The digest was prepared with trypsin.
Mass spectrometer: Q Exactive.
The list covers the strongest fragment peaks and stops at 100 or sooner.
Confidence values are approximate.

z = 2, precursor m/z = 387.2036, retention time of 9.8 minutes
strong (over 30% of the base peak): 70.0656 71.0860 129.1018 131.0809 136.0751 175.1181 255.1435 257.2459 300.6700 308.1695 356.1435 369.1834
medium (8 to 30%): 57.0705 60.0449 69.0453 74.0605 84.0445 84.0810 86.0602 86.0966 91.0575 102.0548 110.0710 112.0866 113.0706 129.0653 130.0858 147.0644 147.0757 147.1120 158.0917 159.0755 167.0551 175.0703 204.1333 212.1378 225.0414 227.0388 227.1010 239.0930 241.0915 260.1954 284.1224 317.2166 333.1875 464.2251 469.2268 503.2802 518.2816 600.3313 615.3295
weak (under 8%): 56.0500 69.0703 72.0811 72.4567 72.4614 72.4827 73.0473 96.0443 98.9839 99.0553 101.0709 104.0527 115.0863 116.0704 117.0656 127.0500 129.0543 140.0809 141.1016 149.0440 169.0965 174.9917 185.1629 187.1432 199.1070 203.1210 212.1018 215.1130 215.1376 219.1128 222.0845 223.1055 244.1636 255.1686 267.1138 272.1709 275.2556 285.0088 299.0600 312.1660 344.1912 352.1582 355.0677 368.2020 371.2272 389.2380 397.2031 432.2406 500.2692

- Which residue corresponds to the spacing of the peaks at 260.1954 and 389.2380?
  The interval measures 129.0426 and matches glutamate (E), residue mass 129.0426.

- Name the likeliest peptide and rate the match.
  GTPEELK
Est. probability: 0.99

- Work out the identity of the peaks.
  * 70.0656 = Imm-P
* 74.0605 = Imm-T
* 84.0445 = Imm-E-H2O
* 84.0810 = Imm-K-NH3
* 86.0966 = Imm-L/I
* 102.0548 = Imm-E
* 129.1018 = y_1-H2O
* 130.0858 = y_1-NH3
* 131.0809 = a_2
* 147.1120 = y_1
* 159.0755 = b_2
* 260.1954 = y_2
* 308.1695 = y_5++
* 356.1435 = internal-PEE
* 371.2272 = y_3-H2O
* 389.2380 = y_3
* 469.2268 = internal-PEEL
* 500.2692 = y_4-H2O
* 518.2816 = y_4
* 615.3295 = y_5
Probably mixed in: SSPADIGK (2+), giving b_2 175.0703, y_2 204.1333, y_3 317.2166, y_4 432.2406, y_5 503.2802, y_6 600.3313